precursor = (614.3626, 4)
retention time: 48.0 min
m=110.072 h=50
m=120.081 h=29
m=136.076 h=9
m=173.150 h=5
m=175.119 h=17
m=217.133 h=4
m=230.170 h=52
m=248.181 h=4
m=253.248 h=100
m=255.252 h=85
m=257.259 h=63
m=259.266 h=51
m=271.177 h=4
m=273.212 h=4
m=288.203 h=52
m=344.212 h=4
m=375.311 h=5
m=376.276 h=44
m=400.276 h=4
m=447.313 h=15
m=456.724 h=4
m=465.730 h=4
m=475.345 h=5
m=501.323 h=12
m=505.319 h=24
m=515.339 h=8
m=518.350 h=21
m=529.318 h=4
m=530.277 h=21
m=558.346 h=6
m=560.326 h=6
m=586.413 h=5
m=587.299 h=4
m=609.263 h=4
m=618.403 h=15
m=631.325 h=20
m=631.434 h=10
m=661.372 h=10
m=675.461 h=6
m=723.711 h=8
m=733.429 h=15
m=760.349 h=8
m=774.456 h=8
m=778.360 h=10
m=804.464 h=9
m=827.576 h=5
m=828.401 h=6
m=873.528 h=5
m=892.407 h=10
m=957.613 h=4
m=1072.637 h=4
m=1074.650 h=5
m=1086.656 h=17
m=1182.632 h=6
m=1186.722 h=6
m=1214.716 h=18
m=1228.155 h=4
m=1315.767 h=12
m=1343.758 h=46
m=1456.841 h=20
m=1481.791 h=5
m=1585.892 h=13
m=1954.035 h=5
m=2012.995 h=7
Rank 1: (tmt)-K(tmt)LQEEQELETHLAAK(tmt), near certain, 98%
PTMs: a TMT 6/10/11-plex tag on the N-terminus, a TMT 6/10/11-plex tag on K1 and a TMT 6/10/11-plex tag on K15
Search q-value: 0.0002
From protein: UBX domain-containing protein (KIW84_042067, A0A9D5AS47)
Taxon: Pisum sativum
Order not shown by the fragments: K1-E4, T10-H11
Peak labels: {"y1": 376.276, "y2": 447.313, "y3": 518.350, "y4": 631.434, "b4": 957.613, "b5": 1086.656, "b6": 1214.716, "b7": 1343.758, "b8": 1456.841, "b9": 1585.892, "y3-NH3": 501.323, "a6": 1186.722, "a7": 1315.767, "imm(H)": 110.072, "cleaved tag": 230.170}

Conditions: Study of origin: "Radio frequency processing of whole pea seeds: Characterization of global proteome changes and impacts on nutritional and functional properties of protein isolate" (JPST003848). The analysed material came from Lathyrus oleraceus subsp. oleraceus. Sample conditions: material: seed protein isolate. For digestion, trypsin was used. MS used: Q Exactive.